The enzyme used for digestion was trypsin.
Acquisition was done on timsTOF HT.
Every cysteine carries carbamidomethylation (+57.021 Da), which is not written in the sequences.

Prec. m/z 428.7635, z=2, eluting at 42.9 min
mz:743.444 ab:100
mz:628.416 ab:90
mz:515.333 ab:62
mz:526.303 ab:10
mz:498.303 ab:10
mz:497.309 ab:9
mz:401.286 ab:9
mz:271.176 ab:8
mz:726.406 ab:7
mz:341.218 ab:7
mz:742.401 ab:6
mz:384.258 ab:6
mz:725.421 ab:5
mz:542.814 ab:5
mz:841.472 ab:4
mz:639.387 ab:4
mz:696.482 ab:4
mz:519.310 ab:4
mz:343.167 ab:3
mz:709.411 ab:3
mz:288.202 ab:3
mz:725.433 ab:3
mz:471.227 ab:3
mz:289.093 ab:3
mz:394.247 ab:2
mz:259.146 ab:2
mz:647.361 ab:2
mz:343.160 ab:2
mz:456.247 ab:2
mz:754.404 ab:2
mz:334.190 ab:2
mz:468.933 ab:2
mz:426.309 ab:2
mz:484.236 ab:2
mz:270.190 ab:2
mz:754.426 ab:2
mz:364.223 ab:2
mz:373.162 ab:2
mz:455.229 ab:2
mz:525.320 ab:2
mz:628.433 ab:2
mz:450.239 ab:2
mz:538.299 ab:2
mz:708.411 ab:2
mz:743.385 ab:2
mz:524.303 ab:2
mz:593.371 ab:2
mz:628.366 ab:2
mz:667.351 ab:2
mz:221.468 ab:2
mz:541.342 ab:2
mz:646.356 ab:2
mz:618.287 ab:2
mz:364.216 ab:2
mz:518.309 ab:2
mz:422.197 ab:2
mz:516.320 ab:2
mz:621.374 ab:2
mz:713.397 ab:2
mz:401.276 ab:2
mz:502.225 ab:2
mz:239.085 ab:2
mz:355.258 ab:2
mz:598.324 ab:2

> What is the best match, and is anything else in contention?
LDLNLIR
Estimated confidence: 0.99

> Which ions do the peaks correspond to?
| m/z | ion |
|---|---|
| 271.176 | y2-NH3 |
| 288.202 | y2 |
| 341.218 | int(LNL) |
| 343.160 | int(DLN) |
| 384.258 | y3-NH3 |
| 401.286 | y3 |
| 456.247 | b4 |
| 498.303 | y4-NH3 |
| 515.333 | y4 |
| 628.416 | y5 |
| 725.433 | y6-H2O |
| 743.444 | y6 |